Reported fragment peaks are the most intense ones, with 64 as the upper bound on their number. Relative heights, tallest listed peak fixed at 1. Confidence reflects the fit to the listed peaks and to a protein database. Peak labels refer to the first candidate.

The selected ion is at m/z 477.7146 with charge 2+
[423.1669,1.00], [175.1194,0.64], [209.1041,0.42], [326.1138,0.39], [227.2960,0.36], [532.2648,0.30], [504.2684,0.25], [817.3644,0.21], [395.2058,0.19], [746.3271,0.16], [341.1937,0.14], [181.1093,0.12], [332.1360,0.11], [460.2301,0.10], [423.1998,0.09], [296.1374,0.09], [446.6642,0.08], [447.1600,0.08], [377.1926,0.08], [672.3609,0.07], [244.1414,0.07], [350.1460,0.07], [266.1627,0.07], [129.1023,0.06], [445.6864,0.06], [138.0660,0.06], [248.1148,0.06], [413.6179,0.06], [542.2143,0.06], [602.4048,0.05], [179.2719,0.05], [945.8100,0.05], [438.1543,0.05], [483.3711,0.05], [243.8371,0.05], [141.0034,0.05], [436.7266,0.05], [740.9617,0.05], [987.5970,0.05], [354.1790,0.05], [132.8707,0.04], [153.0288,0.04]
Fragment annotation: 423.17 (y3), 175.12 (y1), 209.10 (b2), 326.11 (y2), 532.26 (b5), 504.27 (a5), 817.36 (y7), 395.21 (b4), 746.33 (y6), 181.11 (a2), 296.14 (b3), 377.19 (b4-H2O), 542.21 (y4-H2O)
Best candidate: HASVHPC[Trioxidation]R, fairly confident
Modifications: trioxidation on C7
Elemental formula: C37H59N15O13S
Monoisotopic mass: 953.4137 Da
Mass error: +0.9 ppm
Cleavages seen: 7 of 7
Observed mass: 953.415 Da
Order not shown by the fragments: none

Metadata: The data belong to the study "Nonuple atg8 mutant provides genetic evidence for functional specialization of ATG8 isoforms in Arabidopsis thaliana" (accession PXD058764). Sample organism: Arabidopsis thaliana. The sample: strain: Col-0; material: seedlings, 7-day-old; extract: streptavidin pull-down of biotinylated proteins, on-bead trypsin digest. The proteins were cleaved with trypsin. Which instrument and fragmentation? Orbitrap Exploris 480 and HCD.